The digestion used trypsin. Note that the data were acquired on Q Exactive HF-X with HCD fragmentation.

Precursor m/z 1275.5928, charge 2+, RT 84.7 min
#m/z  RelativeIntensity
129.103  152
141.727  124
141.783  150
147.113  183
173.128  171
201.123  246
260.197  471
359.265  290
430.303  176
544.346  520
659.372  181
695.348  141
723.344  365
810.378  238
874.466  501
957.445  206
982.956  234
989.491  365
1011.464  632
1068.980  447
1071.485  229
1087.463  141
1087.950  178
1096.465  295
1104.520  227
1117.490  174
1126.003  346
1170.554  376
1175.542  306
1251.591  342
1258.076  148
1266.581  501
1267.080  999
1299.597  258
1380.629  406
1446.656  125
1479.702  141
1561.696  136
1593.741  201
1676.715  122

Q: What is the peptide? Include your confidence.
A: SIVNN(deam)GHSFNVEFDDSQDNAVLK (prob. 0.95)

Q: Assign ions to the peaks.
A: 129.10 y1-H2O; 147.11 y1; 173.13 a2; 201.12 b2; 260.20 y2; 359.27 y3; 430.30 y4; 544.35 y5; 659.37 y6; 695.35 a7; 723.34 b7; 810.38 b8; 874.47 y8; 957.45 b9; 982.96 y17²⁺; 989.49 y9; 1011.46 y18²⁺; 1068.98 y19²⁺; 1071.49 b10; 1087.46 b20-H2O²⁺; 1087.95 b20-NH3²⁺; 1096.47 b20²⁺; 1104.52 y10; 1117.49 y20-NH3²⁺; 1126.00 y20²⁺; 1170.55 b11; 1175.54 y21²⁺; 1251.59 y11; 1266.58 p-H2O²⁺; 1267.08 p-NH3²⁺; 1299.60 b12; 1380.63 y12; 1446.66 b13; 1479.70 y13; 1561.70 b14; 1593.74 y14; 1676.72 b15

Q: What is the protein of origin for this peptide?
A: Carbonic anhydrase 2 (Ca2, P00920), residues 58 to 80 (not unique: other genes encoding it, 1).

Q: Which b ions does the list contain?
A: b2, b7, b8, b9, b10, b11, b12, b13, b14, b15 and b20.

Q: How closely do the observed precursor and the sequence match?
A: That is an error of +1.6 ppm, since the calculated m/z is 1275.5908.

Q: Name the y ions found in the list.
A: y1, y2, y3, y4, y5, y6, y8, y9, y10, y11, y12, y13, y14, y17, y18, y19, y20 and y21.